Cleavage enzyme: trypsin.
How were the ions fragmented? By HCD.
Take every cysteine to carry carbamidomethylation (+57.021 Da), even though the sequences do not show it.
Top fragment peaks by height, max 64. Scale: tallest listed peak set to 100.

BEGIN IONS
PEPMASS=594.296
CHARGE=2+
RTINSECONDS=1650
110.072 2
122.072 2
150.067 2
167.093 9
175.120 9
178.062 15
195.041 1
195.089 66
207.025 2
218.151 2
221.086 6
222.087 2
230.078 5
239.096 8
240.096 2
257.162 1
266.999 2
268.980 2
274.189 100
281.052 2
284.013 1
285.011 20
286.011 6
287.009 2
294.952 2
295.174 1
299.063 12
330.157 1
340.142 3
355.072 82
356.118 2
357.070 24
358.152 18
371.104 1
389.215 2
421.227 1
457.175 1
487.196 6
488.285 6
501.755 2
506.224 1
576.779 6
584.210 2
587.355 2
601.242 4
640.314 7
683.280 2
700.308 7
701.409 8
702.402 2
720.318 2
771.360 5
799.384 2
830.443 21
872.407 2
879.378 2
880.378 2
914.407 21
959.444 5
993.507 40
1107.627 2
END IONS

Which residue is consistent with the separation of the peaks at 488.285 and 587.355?
Here the gap is 99.070, a match for valine (V) with its residue mass of 99.068.

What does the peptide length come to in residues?
Length: 10 residues.

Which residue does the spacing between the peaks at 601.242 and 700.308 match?
The residue matching the gap of 99.066 is valine (V), residue mass 99.068.

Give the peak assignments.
{"110.072": "Imm-H", "167.093": "a2", "175.120": "y1", "195.089": "b2", "257.162": "y2-NH3", "274.189": "y2", "330.157": "a3", "340.142": "b3-H2O", "358.152": "b3", "389.215": "y3", "487.196": "b4", "488.285": "y4", "506.224": "YQ[Deamidated]NV internal", "584.210": "b5-NH3", "587.355": "y5", "601.242": "b5", "683.280": "b6-NH3", "700.308": "b6", "799.384": "b7", "830.443": "y7", "914.407": "b8", "993.507": "y8"}

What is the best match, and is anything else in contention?
1. GHYQ[Deamidated]NVVDVR 0.99

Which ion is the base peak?
Ion y2 is the peak at m/z 274.189: the last 2 residues (VR), charge 1+.

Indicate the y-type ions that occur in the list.
y1, y2, y3, y4, y5, y7 and y8.

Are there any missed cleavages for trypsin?
Count: 0.